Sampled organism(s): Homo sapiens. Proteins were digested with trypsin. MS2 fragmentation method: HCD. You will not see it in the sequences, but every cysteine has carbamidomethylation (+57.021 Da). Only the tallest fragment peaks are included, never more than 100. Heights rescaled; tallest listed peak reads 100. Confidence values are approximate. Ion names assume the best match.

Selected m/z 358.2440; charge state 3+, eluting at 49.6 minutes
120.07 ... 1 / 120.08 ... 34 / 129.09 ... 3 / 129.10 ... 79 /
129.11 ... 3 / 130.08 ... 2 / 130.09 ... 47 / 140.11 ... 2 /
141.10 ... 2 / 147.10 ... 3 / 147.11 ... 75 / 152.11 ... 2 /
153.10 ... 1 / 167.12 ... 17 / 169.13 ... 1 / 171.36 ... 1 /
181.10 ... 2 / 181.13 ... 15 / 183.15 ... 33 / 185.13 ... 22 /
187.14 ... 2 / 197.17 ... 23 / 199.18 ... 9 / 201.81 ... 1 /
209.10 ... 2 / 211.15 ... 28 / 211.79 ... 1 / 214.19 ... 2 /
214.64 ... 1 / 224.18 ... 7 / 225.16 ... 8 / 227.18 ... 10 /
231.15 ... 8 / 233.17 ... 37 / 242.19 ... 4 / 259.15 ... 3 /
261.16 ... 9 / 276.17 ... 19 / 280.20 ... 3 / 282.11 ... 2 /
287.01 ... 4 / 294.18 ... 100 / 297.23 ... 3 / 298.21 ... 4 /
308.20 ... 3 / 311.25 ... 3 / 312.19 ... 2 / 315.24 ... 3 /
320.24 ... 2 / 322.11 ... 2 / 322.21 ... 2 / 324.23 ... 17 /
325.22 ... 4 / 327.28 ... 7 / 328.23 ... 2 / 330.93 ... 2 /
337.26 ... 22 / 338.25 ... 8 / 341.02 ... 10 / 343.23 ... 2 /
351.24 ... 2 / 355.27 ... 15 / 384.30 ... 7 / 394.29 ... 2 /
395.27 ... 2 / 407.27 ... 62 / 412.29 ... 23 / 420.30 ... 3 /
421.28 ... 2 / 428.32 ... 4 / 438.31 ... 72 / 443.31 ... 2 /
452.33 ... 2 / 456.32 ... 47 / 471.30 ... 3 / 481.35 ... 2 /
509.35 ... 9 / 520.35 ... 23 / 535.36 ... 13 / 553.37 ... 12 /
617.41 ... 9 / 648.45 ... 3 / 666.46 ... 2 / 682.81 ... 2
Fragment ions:
147.11  y1 +K
294.18  y2 +F
407.27  y3 +I
520.35  y4 +I
617.41  y5 +P
242.19  b2 +KI
355.27  b3 +L
456.32  b4 +T
553.37  b5 +P
666.46  b6 +I
129.10  y1-H2O
130.09  y1-NH3
276.17  y2-H2O
224.18  b2-H2O
225.16  b2-NH3
337.26  b3-H2O
338.25  b3-NH3
169.13  b3-H2O²⁺
438.31  b4-H2O
535.36  b5-H2O
648.45  b6-H2O
325.22  b6-NH3²⁺
214.19  a2
327.28  a3
428.32  a4
183.15  PI-CO internal
199.18  IL-CO internal
211.15  PI internal
227.18  IL internal
233.17  IF-CO internal
261.16  IF internal
312.19  LTP internal
324.23  PII internal
328.23  ILT internal
120.08  imm. F
Proposed peptide: KILTPIIFK (confident, 99%)
Molecular formula: C54H93N11O11; Theoretical neutral mass: 1071.7056 Da; Precursor error: +4.3 ppm; Share of listed intensity explained: 79%; Protein match: Small ribosomal subunit protein mS22 (MRPS22, P82650); Protein positions: 203-211; Order not fixed by the main ion series: K1-I2